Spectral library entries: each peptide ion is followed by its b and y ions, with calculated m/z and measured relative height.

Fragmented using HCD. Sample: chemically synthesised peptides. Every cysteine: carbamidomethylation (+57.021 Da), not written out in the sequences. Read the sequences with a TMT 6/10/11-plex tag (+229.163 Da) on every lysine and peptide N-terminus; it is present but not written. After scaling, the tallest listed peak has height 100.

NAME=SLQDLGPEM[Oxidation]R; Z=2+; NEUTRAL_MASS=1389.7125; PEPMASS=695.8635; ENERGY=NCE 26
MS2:
	175.12/10 y1
	317.20/8 b1
	322.15/19 y2
	430.29/6 b2
	548.25/2 y4
	558.34/6 b3
	605.27/5 y5
	673.37/100 b4
	718.36/55 y6
	786.46/14 b5
	833.38/3 y7
	843.48/13 b6
	961.44/3 y8
	1069.57/22 b8
	1074.52/3 y9
	1216.61/3 b9

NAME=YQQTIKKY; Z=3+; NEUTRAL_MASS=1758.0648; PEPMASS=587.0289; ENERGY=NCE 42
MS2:
	393.23/75 b1
	521.29/65 b2
	539.34/80 y2
	610.87/33 b6++
	619.90/28 y6++
	649.35/64 b3
	683.93/43 y7++
	750.40/100 b4
	863.48/61 b5
	896.60/21 y3
	1009.68/18 y4
	1110.73/28 y5
	1220.74/15 b6
	1238.79/21 y6

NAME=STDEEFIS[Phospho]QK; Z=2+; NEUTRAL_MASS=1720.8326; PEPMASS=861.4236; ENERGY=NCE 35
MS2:
	317.20/36 b1
	376.28/59 y1
	418.25/10 b2
	504.33/16 y2
	533.28/100 b3
	662.32/30 b4
	791.36/58 b5
	938.43/44 b6
	1051.51/19 b7

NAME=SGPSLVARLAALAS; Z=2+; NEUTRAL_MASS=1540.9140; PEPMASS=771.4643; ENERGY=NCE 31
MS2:
	177.09/3 y2
	290.17/2 y3
	317.20/19 b1
	374.22/13 b2
	499.30/11 b8++
	555.85/5 b9++
	558.31/3 b4
	591.36/12 b10++
	626.88/23 b11++
	671.39/7 b5
	683.42/63 b12++
	701.43/2 y7
	718.94/100 b13++
	772.47/22 y8
	841.50/2 b7
	871.54/4 y9
	984.62/2 y10
	1168.70/6 y12
	1181.72/1 b10
	1225.73/8 y13
	1252.76/2 b11

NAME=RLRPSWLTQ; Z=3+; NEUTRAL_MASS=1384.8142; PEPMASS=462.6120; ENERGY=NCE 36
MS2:
	147.08/80 y1
	193.64/2 b1++
	248.12/31 y2
	328.23/8 b3++
	376.76/1 b4++
	386.27/6 b1
	420.27/20 b5++
	513.31/100 b6++
	569.86/56 b7++
	620.38/13 b8++
	655.46/2 b3
	839.54/2 b5
	1025.62/5 b6

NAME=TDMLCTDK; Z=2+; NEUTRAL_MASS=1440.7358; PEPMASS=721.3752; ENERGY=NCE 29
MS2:
	331.22/19 b1
	376.28/100 y1
	446.24/61 b2
	577.29/20 b3
	592.35/15 y3
	690.37/20 b4
	752.38/25 y4
	850.40/12 b5
	865.47/17 y5
	996.51/48 y6
	1066.47/75 b7
	1111.53/14 y7

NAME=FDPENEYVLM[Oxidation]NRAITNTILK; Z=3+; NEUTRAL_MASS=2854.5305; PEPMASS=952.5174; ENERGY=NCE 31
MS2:
	376.28/20 y1
	377.24/9 b1
	489.36/11 y2
	492.27/100 b2
	602.44/3 y3
	629.91/1 y9++
	686.93/4 y10++
	703.49/3 y4
	718.36/5 b4
	760.45/1 y11++
	817.53/4 y5
	832.40/3 b5
	866.52/3 y13++
	877.42/3 b12++
	918.58/8 y6
	948.05/4 y14++
	961.45/7 b6
	969.49/2 b14++
	1031.67/3 y7
	1069.60/4 y16++
	1077.03/2 b16++
	1102.70/5 y8
	1124.51/4 b7
	1127.55/3 b17++
	1182.64/64 y18++
	1184.10/9 b18++
	1223.58/6 b8
	1240.16/5 y19++
	1240.64/15 b19++
	1336.66/4 b9

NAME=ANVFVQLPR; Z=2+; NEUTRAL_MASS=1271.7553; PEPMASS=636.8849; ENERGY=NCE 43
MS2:
	175.12/49 y1
	272.17/76 y2
	301.21/47 b1
	385.26/17 y3
	415.25/67 b2
	513.31/15 y4
	514.32/100 b3
	612.38/9 y5
	661.39/97 b4
	759.45/18 y6
	760.46/55 b5
	858.52/6 y7
	888.51/35 b6
	972.56/14 y8
	1001.60/4 b7

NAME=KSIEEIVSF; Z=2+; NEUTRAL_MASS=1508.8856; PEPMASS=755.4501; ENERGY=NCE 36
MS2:
	166.09/4 y1
	253.12/6 y2
	458.80/15 b4++
	523.32/100 b5++
	579.86/39 b6++
	587.43/2 b1
	629.39/13 b7++
	672.91/3 b8++
	674.46/1 b2
	916.59/2 b4
	1045.63/10 b5
	1158.71/4 b6

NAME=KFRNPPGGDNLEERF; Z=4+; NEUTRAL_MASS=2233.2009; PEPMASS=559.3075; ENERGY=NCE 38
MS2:
	166.09/16 y1
	226.12/2 y3++
	294.22/5 b1++
	297.54/33 b3+++
	322.19/24 y2
	335.55/40 b4+++
	367.75/7 b2++
	367.90/18 b5+++
	400.25/13 b6+++
	419.26/10 b7+++
	438.27/7 b8+++
	445.80/16 b3++
	451.23/62 y3
	476.61/100 b9+++
	502.82/28 b4++
	514.62/59 b10+++
	551.35/4 b5++
	552.32/12 b11+++
	567.26/4 y10++
	580.27/85 y4
	587.43/3 b1
	595.33/9 b12+++
	615.79/10 y11++
	628.39/9 b7++
	638.35/5 b13+++
	656.90/11 b8++
	693.36/55 y5
	714.41/79 b9++
	771.43/70 b10++
	807.40/20 y6
	827.98/4 b11++
	979.45/2 y8
	1036.47/6 y9
	1133.52/7 y10
	1230.57/5 y11

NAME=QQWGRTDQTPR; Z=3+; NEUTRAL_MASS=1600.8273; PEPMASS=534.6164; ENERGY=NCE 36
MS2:
	175.12/31 y1
	272.17/16 y2
	358.23/16 b1
	373.22/6 y3
	443.25/14 b5++
	465.74/4 y8++
	486.29/37 b2
	501.28/61 y4
	551.29/100 b7++
	558.78/4 y9++
	615.31/29 b8++
	616.30/16 y5
	622.81/8 y10++
	665.84/29 b9++
	672.37/10 b3
	714.37/12 b10++
	717.35/24 y6
	729.39/8 b4

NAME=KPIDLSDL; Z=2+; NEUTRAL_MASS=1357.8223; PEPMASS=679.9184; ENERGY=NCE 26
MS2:
	132.10/1 y1
	247.13/3 y2
	334.16/2 y3
	456.80/100 b4++
	513.34/22 b5++
	556.86/24 b6++
	587.43/17 b1
	614.37/89 b7++
	772.41/5 y7
	912.59/2 b4